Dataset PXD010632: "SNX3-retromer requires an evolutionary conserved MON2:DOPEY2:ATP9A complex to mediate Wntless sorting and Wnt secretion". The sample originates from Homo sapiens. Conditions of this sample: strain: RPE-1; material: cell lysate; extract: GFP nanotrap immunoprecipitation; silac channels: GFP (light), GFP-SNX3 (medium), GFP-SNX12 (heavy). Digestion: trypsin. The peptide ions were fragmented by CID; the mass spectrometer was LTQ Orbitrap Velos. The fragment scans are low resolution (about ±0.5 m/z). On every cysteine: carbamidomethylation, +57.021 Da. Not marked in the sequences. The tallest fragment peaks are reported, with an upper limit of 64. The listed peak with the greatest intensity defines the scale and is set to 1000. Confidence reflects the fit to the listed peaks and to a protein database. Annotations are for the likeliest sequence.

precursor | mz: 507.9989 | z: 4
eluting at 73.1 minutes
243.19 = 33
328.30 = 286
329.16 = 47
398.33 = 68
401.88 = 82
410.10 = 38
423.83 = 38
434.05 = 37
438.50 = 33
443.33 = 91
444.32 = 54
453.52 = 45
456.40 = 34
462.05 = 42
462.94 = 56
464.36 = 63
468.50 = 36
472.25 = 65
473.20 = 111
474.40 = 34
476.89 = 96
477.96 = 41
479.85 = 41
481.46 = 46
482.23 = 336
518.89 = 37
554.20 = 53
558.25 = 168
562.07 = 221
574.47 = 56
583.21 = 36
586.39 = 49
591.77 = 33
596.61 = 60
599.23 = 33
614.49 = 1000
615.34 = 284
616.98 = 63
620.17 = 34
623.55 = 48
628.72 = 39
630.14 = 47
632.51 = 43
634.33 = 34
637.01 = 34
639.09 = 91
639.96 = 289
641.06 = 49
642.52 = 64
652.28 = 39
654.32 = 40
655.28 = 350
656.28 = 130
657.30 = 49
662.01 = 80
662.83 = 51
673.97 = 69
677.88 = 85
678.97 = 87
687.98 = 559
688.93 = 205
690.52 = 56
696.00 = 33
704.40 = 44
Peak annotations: y3 443.33, y4 558.25, y5 655.28, y5^2 328.30, y6^2 401.88, b11^2 614.49, b12^2 687.98, b12-18^2 678.97, y5 isotope 656.28
Ranking:
1) IQLEHHISPGDFPDCQK[+8.0142], probability 0.99
Modifications: a heavy SILAC label on K17 | Monoisotopic mass: 2027.9615 Da | Precursor error: +2.5 ppm | Protein match: EH domain-containing protein 2 (EHD2, Q9NZN4) | Position in protein: 342-358 | Organism: Homo sapiens | Stretches of unproven order: I1-D11, C15-K17